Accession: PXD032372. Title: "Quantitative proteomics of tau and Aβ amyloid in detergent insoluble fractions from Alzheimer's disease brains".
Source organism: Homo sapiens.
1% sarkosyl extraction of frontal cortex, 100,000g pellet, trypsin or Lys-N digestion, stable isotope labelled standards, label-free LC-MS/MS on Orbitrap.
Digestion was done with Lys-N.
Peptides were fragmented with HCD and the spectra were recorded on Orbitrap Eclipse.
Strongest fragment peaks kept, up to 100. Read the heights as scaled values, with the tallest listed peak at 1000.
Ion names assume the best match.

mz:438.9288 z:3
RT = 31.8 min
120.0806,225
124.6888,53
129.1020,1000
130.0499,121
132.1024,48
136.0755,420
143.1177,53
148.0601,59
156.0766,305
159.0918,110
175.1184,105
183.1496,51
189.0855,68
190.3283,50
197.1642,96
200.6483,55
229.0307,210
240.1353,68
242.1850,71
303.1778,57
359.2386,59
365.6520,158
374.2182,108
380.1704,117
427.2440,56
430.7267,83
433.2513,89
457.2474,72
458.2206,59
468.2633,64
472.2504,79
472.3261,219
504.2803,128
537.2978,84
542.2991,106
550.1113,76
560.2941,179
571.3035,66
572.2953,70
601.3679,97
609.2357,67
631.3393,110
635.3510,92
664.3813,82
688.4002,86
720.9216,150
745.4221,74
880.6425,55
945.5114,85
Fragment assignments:
mz,ion
242.1850,b2
359.2386,y3
433.2513,p-NH3^3
472.3261,y4
537.2978,y10^2
601.3679,y5
688.4002,y6
745.4221,y7
945.5114,y9
Best match: KLKAEGSEIRLA
ID confidence: probable, 90%
Could also be: none found
Modified residues: none; Formula: C57H103N17O18; Calculated monoisotopic mass: 1313.7667 Da; Precursor error: -1.6 ppm; Bonds covered: 7 of 11; From protein: Protein disulfide-isomerase (P4HB, P07237); Position in protein: 69-80; Precursor neutral mass: 1313.765 Da; Stretches of unproven order: K1-L2, A4-E5, R10-A12